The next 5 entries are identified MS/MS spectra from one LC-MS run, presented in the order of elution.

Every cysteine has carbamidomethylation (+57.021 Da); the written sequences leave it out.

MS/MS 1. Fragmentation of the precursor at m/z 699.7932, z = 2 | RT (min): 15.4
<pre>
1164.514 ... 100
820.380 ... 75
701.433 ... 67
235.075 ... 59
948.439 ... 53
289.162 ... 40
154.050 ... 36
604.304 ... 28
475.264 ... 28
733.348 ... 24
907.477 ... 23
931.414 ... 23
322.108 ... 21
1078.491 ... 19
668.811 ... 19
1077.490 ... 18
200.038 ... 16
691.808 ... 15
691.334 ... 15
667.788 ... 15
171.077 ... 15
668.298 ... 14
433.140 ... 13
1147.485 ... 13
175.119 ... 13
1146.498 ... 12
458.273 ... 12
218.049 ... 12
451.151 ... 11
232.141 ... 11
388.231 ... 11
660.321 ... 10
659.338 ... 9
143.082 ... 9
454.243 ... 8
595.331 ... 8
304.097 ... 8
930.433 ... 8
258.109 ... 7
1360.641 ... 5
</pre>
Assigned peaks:
- 171.077: b2-CH4SO
- 175.119: y1
- 232.141: y2
- 235.075: b2
- 258.109: b3-CH4SO
- 289.162: y3
- 304.097: b3-H2O
- 322.108: b3
- 388.231: y4
- 433.140: b4-H2O
- 451.151: b4
- 475.264: y5
- 604.304: y6
- 733.348: y7
- 820.380: y8
- 930.433: y9-H2O
- 931.414: y9-NH3
- 948.439: y9
- 1077.490: y10
- 1078.491: y10 13C
- 1146.498: y11-H2O
- 1147.485: y11-NH3
- 1164.514: y11
Possible peptides:
#1 SM[Oxidation]SEQSEESVGGR, almost certain, 99%
Monoisotopic mass: 1397.5729 Da; Residues whose order the peaks leave open: S1-M2

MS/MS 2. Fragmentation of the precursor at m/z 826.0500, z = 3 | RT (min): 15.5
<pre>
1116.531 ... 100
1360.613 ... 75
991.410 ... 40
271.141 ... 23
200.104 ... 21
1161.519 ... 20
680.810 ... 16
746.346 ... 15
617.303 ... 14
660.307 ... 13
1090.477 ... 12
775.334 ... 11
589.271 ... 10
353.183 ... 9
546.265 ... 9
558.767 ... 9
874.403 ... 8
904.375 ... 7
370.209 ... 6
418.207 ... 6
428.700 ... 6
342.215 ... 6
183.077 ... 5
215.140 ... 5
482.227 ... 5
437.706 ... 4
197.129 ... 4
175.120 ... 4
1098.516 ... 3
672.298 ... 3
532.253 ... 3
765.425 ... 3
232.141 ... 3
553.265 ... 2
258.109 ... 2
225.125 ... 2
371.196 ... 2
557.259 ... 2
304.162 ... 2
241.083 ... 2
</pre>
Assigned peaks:
- 175.120: y1
- 200.104: AQ internal
- 232.141: y2
- 271.141: AQA internal
- 370.209: AQAV internal
- 532.253: y5
- 558.767: b9++
- 589.271: y6
- 660.307: y7
- 672.298: y14-NH3++
- 680.810: y14++
- 775.334: y8
- 904.375: y9
- 991.410: y10
- 1090.477: y11
- 1098.516: b9-H2O
- 1161.519: y12
- 1360.613: y14
Possible peptides:
#1 [Carbamyl]-ARDERSDSRAQAVSEDAGGNEGR, highly likely, 90%
Monoisotopic mass: 2475.1083 Da; Residues whose order the peaks leave open: A1-R9, A10-Q11, G19-E21

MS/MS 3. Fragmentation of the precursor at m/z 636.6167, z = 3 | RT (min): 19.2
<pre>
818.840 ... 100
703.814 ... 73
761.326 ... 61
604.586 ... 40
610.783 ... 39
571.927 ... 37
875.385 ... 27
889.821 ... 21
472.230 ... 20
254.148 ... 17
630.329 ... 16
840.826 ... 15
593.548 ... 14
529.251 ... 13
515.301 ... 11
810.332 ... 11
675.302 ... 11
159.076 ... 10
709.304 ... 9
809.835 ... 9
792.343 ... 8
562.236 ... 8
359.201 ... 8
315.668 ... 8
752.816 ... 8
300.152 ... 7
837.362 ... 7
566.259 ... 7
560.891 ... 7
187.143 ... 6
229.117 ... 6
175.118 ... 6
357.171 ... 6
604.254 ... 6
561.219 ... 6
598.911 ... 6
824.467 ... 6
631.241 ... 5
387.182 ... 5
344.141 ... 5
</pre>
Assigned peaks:
- 159.076: b2
- 175.118: y1
- 229.117: LD internal
- 254.148: b3-H2O
- 315.668: y5++
- 344.141: LDD internal
- 359.201: y3
- 387.182: b4
- 472.230: y8++
- 515.301: y4
- 529.251: y9++
- 610.783: y10++
- 630.329: y5
- 675.302: y11++
- 703.814: y12++
- 752.816: y13-NH3++
- 761.326: y13++
- 809.835: y14-H2O++
- 810.332: y14-NH3++
- 818.840: y14++
- 875.385: y15++
Possible peptides:
#1 GTLDDGEYNPTDDRPSR, almost certain, 99%
Monoisotopic mass: 1906.8293 Da; Residues whose order the peaks leave open: G1-T2, P10-D12, P15-S16

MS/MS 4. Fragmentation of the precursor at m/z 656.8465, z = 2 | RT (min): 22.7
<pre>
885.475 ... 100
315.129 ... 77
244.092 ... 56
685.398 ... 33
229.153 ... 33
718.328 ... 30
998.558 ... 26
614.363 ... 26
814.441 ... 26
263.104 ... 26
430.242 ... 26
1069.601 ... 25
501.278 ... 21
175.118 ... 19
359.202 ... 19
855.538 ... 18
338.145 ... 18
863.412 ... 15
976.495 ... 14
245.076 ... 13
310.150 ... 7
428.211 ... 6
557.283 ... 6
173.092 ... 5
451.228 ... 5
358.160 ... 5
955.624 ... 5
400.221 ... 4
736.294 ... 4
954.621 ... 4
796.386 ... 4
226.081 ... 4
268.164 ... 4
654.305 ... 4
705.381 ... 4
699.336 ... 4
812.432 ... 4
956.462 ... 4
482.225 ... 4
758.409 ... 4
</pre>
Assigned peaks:
- 175.118: y1
- 226.081: b2-H2O
- 244.092: b2
- 315.129: b3
- 359.202: y3
- 400.221: a4
- 428.211: b4
- 430.242: y4
- 482.225: b5-NH3
- 501.278: y5
- 614.363: y6
- 685.398: y7
- 699.336: b7
- 814.441: y8
- 885.475: y9
- 998.558: y10
- 1069.601: y11
Possible peptides:
#1 DQAIAEALAAPSR, almost certain, 99%
Monoisotopic mass: 1311.6783 Da; Residues whose order the peaks leave open: D1-Q2, P11-S12

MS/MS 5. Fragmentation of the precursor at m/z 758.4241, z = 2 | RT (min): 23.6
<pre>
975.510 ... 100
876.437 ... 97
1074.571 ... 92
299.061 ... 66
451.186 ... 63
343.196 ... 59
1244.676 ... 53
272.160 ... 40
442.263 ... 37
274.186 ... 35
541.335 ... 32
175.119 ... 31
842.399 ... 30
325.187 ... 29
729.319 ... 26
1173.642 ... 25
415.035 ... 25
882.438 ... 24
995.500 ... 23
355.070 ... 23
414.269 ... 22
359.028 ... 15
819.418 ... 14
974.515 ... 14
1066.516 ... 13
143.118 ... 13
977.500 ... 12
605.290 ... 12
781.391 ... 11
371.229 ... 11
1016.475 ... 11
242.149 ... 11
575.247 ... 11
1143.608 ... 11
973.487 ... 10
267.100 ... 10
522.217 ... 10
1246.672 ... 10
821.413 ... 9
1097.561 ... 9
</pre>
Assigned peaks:
- 143.118: a1
- 175.119: y1
- 272.160: b2
- 274.186: y2
- 325.187: b3-H2O
- 343.196: b3
- 371.229: TAVV internal
- 414.269: a4
- 442.263: b4
- 541.335: b5
- 605.290: y5
- 819.418: y7
- 876.437: y8
- 975.510: y9
- 1074.571: y10
- 1173.642: y11
- 1244.676: y12
Possible peptides:
#1 [Acetyl]-KTAVVVGTITDDVR, highly likely, 95%
Monoisotopic mass: 1514.8304 Da; Residues whose order the peaks leave open: K1-T2, T8-I9, T10-D12

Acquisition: The sample was obtained from Homo sapiens. Protein amino groups acetylated, ubiquitin removed by USP2 catalytic core, freed lysine amines chemically tagged; ubiquitinated peptides isolated by COFRADIC fractionation; LC-MS/MS on Q Exactive. Conditions of this sample: run type: fraction series; strain: Jurkat; material: cell lysate; extract: ubiquitinated peptides (COFRADIC enrichment); method: Q Exactive. Fragment ions were generated by HCD.